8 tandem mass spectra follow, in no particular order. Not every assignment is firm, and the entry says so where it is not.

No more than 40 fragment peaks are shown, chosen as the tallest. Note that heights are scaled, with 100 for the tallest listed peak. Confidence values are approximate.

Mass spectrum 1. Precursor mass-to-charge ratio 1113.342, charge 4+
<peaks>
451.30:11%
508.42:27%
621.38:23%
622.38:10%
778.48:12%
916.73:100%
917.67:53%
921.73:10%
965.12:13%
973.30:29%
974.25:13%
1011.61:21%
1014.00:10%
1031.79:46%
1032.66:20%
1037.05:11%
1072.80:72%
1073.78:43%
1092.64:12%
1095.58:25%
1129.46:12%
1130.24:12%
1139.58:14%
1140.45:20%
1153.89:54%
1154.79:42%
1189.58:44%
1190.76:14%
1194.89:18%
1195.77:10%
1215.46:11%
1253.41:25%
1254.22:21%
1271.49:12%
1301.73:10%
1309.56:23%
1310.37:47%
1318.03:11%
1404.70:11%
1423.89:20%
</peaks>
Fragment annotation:
* 451.30 = y1 +K[+304.2071]
* 508.42 = y2 +G
* 621.38 = y3 +L
* 921.73 = y6 +NSV
* 1031.79 = y17++
* 1153.89 = y19++ +DE
* 1189.58 = y20++ +A
* 1253.41 = y21++ +Q
* 1309.56 = y22++ +I
* 778.48 = b4
* 1404.70 = b10
* 916.73 = b14++
* 1072.80 = b17++ +IQA
* 1130.24 = b18++ +D
* 1194.89 = b19++ +E
* 622.38 = y3 13C
Candidates:
1. [+304.2071]-MIQTPDADLDVTNIIQADEPTTLTTNALDLNSVLGK[+304.2071] isolated at M+1 - 0.35
2. [+304.2071]-MIQTPDADLDVTNIIQADEPTTLTTN[+0.9840]ALDLNSVLGK[+304.2071] - 0.25
3. [+304.2071]-MIQTPDADLDVTN[+0.9840]IIQADEPTTLTTNALDLNSVLGK[+304.2071] - 0.10
4. [+304.2071]-MIQTPDADLDVTNIIQADEPTTLTTNALDLN[+0.9840]SVLGK[+304.2071] - 0.05

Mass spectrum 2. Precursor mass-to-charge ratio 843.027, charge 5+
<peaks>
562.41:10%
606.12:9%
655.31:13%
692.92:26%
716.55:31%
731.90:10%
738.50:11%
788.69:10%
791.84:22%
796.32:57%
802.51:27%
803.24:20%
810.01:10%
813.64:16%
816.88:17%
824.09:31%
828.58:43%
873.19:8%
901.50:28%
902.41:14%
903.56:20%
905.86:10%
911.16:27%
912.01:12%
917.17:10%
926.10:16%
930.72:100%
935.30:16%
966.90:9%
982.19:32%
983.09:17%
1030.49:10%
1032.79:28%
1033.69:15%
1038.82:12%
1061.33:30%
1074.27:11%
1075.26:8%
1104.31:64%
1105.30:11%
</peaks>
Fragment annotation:
* 901.50 = y9
* 1030.49 = y10 +E
* 788.69 = y12++ +LK[+304.2071]
* 903.56 = y14++ +ET
* 1032.79 = y17++ +GNS
* 813.64 = b5
* 802.51 = b11++
* 982.19 = b14++ +TEE
* 1074.27 = b16++ +LA
* 1104.31 = b24+++
* 738.50 = b10++ or b4-H2O
* 902.41 = y9 13C
Candidates:
1. [+304.2071]-NHLSGEIC[+57.0215]EMQTEELAGNSETLK[+304.2071]EPETVGAQSI isolated at M+1 - 0.65
2. [+304.2071]-NHLSGEIC[+57.0215]EMQTEELAGN[+0.9840]SETLK[+304.2071]EPETVGAQSI - 0.10
3. [+304.2071]-N[+0.9840]HLSGEIC[+57.0215]EMQTEELAGNSETLK[+304.2071]EPETVGAQSI - 0.05

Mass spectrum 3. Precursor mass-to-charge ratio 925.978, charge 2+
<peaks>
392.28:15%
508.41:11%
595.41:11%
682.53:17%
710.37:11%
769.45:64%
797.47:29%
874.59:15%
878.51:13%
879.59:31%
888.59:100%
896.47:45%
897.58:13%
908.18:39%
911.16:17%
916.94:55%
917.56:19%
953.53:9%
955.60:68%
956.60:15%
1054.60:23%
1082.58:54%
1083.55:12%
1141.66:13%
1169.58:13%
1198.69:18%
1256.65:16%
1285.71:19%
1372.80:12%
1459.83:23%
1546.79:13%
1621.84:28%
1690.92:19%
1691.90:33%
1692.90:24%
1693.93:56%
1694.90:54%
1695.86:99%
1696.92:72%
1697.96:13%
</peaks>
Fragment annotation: none made
Candidates: not identified

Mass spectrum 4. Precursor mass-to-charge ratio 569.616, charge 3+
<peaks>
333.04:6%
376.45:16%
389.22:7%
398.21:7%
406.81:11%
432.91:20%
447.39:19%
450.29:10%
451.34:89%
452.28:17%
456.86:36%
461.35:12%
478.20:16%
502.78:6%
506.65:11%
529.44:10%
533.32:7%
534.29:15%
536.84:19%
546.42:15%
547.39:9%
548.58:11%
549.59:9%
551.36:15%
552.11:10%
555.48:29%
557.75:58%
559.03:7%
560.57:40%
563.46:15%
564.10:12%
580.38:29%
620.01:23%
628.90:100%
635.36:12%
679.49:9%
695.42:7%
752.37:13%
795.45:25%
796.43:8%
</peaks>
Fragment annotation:
* 451.34 = y1 +K[+304.2071]
* 580.38 = y2 +E
* 695.42 = y3 +D
* 752.37 = y4 +G
* 456.86 = y5++ +C[+57.0215]
* 536.84 = y6++ +C[+57.0215]
* 447.39 = b2 +[+304.2071]-AA
* 534.29 = b3 +S
* 635.36 = b4 +T
* 795.45 = b5 +C[+57.0215]
* 398.21 = b5++
* 478.20 = b6++ +C[+57.0215]
* 506.65 = b7++ +G
* 628.90 = b9++ +DE
* 389.22 = b5-H2O++
* 452.28 = y1 13C
* 796.43 = b5 13C
Candidates:
1. [+304.2071]-AASTC[+57.0215]C[+57.0215]GDEK[+304.2071] - 0.99
Protein: Protein transport protein Sec16A (SEC16A, O15027)
Position in protein: 1688-1697
Cleavage: one end was not made by the enzyme

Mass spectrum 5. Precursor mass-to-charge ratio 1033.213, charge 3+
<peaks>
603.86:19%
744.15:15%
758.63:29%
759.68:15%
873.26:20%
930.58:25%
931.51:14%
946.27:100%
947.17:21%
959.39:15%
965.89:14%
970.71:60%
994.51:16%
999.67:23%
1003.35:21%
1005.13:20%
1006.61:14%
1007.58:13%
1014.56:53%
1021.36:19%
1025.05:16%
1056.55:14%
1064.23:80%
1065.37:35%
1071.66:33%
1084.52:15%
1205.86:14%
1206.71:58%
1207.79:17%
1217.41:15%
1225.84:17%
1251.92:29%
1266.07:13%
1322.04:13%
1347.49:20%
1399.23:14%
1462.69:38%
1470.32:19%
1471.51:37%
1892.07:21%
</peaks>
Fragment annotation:
* 930.58 = y9
* 1205.86 = y11 +FQ
* 1892.07 = y17
* 946.27 = y17++
* 1014.56 = y18++ +H
* 1064.23 = y19++ +V
* 1347.49 = y24++
* 758.63 = b4
* 970.71 = b6 +PD
* 1206.71 = b8 +VH
* 1084.52 = b16++
* 1225.84 = b19++ or y22-H2O++
* 1462.69 = y13 or b24++
* 759.68 = b4 13C
* 931.51 = y9 13C
* 1207.79 = b8 13C
Candidates:
1. [+304.2071]-VILQPDVHPGN[+0.9840]C[+57.0215]WAFQGPQGFAVVR - 0.55
2. [+304.2071]-VILQPDVHPGNC[+57.0215]WAFQGPQGFAVVR isolated at M+1 - 0.30
Protein: SUN domain-containing protein 2 (SUN2, Q9UH99)
Position in protein: 590-614

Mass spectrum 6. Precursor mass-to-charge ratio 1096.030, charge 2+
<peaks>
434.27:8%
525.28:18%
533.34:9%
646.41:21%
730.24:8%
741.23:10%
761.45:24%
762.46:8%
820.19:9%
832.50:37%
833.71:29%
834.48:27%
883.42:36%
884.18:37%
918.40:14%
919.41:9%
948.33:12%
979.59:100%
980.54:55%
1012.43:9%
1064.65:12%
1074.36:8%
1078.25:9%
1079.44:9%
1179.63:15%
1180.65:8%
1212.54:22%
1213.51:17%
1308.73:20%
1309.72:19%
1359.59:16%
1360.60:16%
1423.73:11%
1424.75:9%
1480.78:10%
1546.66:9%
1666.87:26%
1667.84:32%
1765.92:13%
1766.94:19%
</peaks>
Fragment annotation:
* 525.28 = y4
* 883.42 = y7 +N[+0.9840]GW
* 1012.43 = y8 +E
* 1212.54 = y10 +IS
* 1359.59 = y11 +F
* 434.27 = b1 +[+304.2071]-E
* 533.34 = b2 +V
* 646.41 = b3 +I
* 761.45 = b4 +D
* 832.50 = b5 +A
* 979.59 = b6 +F
* 1179.63 = b8 +IS
* 1308.73 = b9 +E
* 1423.73 = b10 +N[+0.9840]
* 1480.78 = b11 +G
* 1666.87 = b12 +W
* 1765.92 = b13 +V
* 1064.65 = a7
* 762.46 = b4 13C
* 980.54 = b6 13C
* 1180.65 = b8 13C
* 1213.51 = y10 13C
* 1309.72 = b9 13C
* 1360.60 = y11 13C
* 1424.75 = b10 13C
* 1667.84 = b12 13C
Candidates:
1. [+304.2071]-EVIDAFISEN[+0.9840]GWVEDY - 0.80

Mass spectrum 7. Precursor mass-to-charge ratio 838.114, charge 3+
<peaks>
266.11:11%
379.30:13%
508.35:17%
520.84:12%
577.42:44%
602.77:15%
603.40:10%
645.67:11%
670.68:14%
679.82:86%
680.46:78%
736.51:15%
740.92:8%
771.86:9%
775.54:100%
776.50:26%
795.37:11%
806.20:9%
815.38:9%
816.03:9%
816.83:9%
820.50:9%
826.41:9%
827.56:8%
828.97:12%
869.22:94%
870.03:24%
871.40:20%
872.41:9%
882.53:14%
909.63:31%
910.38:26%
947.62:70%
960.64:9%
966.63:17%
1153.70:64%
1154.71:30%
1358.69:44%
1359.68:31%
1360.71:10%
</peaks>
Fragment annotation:
* 882.53 = y7
* 602.77 = y11++
* 1358.69 = y13 +PG
* 679.82 = y13++
* 736.51 = y14++ +L
* 771.86 = y15++ +A
* 820.50 = y16++ +P
* 869.22 = y17++ +P
* 775.54 = b5
* 1153.70 = b9
* 577.42 = b9++
* 815.38 = b15++
* 645.67 = b11-H2O++
* 776.50 = b5 13C
* 1154.71 = b9 13C
* 1359.68 = y13 13C
Candidates:
1. [+304.2071]-TVQAAPPALPGPPGAPVNM[+15.9949]YSR isolated at M+1 - 0.75
2. [+304.2071]-TVQAAPPALPGPPGAP[+15.9949]VNMYSR isolated at M+1 - 0.10
Positional isomers that this scan does not fully resolve.
Protein: Protein transport protein Sec16A (SEC16A, O15027)
Position in protein: 2163-2184

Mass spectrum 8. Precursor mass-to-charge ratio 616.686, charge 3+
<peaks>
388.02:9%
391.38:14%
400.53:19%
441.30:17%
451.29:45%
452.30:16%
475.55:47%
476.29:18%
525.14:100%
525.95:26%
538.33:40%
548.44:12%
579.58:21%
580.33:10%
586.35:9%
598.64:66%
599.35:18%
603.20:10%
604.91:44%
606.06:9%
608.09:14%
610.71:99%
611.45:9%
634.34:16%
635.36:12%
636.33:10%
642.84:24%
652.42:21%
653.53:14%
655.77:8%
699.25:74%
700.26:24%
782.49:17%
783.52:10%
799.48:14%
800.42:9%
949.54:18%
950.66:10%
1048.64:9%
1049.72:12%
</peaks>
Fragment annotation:
* 451.29 = y1 +K[+304.2071]
* 538.33 = y2 +S
* 800.42 = y4 +FN[+0.9840]
* 608.09 = y8++
* 634.34 = b3 +[+304.2071]-LDT
* 949.54 = b6 +SEV
* 475.55 = b6++
* 1048.64 = b7 +V
* 525.14 = b7++
* 598.64 = b8++ +F
* 655.77 = b9++ +N[+0.9840]
* 699.25 = b10++ +S
* 610.71 = p-H2O+++
* 452.30 = y1 13C
* 950.66 = b6 13C
Candidates:
1. [+304.2071]-LDTSEVVFN[+0.9840]SK[+304.2071] - 0.45
2. [+304.2071]-LDTSEVVFNSK[+304.2071] isolated at M+1 - 0.45
The 1 Da shift has two readings: isotope or deamidation.
Protein: Galectin-7 (LGALS7, P47929)
Position in protein: 55-65

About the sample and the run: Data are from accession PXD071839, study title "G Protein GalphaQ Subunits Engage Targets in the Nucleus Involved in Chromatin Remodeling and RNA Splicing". Species of origin: Homo sapiens. Proximity labeling screen to identify signaling partners of the G protein alpha subunit Galphaq in HEK293A cells using TurboID fused to wild-type or constitutively active (Q209L) Galphaq, with a plasma membrane-targeted TurboID-CaaX as a non-specific control, each in triplicate. Biotinylated proteins were captured by streptavidin and quantified by TMT10plex multiplexed LC-MS/MS. The sample: strain: HEK293A; material: cells; extract: streptavidin pulldown of biotinylated proteins; multiplexed conditions: Galphaq(Q209L)-TurboID, Galphaq(wild type)-TurboID, TurboID-CaaX control. Peptides were generated by digestion with trypsin. Mass spectrometer Orbitrap Fusion, fragmentation CID. Fragments were measured at unit resolution, so match them within 0.5 m/z.